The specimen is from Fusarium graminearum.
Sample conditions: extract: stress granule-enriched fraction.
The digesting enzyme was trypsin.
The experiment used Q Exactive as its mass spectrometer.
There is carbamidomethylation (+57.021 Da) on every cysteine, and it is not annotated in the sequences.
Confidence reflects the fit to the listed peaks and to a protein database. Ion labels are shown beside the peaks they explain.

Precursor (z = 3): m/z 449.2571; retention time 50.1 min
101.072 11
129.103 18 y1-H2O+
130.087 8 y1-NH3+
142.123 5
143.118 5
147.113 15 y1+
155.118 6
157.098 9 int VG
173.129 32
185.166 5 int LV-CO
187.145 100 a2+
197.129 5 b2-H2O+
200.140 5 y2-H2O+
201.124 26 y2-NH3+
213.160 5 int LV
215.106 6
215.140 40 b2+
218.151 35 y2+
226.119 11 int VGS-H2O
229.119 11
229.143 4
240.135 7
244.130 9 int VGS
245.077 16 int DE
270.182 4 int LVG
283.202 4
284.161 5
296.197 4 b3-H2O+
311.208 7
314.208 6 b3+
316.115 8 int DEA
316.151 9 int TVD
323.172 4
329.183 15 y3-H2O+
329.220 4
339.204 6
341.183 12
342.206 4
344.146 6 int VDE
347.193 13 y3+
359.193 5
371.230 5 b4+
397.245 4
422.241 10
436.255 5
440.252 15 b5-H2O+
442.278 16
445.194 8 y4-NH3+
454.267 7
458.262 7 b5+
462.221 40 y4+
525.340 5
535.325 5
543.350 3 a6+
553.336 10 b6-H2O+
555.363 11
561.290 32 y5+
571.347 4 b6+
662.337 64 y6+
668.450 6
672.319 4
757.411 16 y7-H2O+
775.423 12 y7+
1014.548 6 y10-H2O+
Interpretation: TLVGSILTVDEAK
P(correct): 0.99
Other contenders: none in contention
Theoretical neutral mass: 1344.7500 Da; Intensity explained: 74%; Cleavages seen: 11 of 12; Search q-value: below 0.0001; From protein: quinol--cytochrome-c reductase (FUG_LOCUS145488, A0A4E9DXK9); Protein positions: 163-175; Protein's organism: Gibberella zeae; Order not shown by the fragments: T1-L2
Looks chimeric with: DLILPIGR, charge 2, m/z 448.78; its peaks: b2+ 229.119, b3+ 342.206, y4+ 442.278, y5+ 555.363, y6+ 668.450